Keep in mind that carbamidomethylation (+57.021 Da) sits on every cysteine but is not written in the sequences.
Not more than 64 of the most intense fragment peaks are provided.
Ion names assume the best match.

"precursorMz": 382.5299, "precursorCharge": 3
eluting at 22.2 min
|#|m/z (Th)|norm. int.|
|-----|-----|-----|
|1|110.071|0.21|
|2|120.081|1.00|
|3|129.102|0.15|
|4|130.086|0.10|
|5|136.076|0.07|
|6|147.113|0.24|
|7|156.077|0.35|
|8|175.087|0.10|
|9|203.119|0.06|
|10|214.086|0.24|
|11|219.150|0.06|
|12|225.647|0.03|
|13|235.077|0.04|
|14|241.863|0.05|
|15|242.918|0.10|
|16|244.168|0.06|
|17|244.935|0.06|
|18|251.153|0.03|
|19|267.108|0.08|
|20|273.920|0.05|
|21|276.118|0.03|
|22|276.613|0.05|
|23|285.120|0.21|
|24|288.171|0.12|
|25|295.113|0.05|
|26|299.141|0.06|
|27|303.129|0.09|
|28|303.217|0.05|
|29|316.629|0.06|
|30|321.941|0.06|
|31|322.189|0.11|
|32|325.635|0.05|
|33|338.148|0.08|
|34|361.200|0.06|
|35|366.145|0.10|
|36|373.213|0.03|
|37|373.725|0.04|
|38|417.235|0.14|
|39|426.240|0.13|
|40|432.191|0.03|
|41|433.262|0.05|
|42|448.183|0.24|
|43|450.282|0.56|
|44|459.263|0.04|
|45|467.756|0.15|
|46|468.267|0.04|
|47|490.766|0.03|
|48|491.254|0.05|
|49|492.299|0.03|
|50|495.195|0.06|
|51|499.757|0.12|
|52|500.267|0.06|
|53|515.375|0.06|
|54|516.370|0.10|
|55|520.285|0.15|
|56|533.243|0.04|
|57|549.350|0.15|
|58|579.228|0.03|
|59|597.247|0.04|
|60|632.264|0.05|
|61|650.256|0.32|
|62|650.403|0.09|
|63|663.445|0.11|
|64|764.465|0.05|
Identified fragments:
imm(F) 120.08
y3 450.28
y1 147.11
internal-SNT-H2O 285.12
y1-H2O 129.10
y8-CH4SO^2+ 467.76
y4 549.35
y7-H2O^2+ 417.24
y7^2+ 426.24
y8^2+ 499.76
y1-NH3 130.09
y5 650.40
internal-SNT 303.13
parent-CH4SO^3+ 361.20
b2 295.11
y2 303.22
y3^2+ 225.65
b5-H2O 579.23
b4-CH4SO 432.19
Rank 1: FM[Oxidation]SNTVFRK
Assignment confidence: very high
Mods: oxidation on M2
Theoretical neutral mass: 1144.5699 Da
Backbone bonds with an ion: 7 of 8
Protein: Phosphatidylinositol 4-phosphate 5-kinase type-1 gamma (PIP5K1C, O60331)
Location: 438-446
Organism: Homo sapiens
Neutral mass: 1144.568 Da
Order not shown by the fragments: S3-N4

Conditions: Species: Homo sapiens. Digestion was done with trypsin. Fragmentation was done with HCD.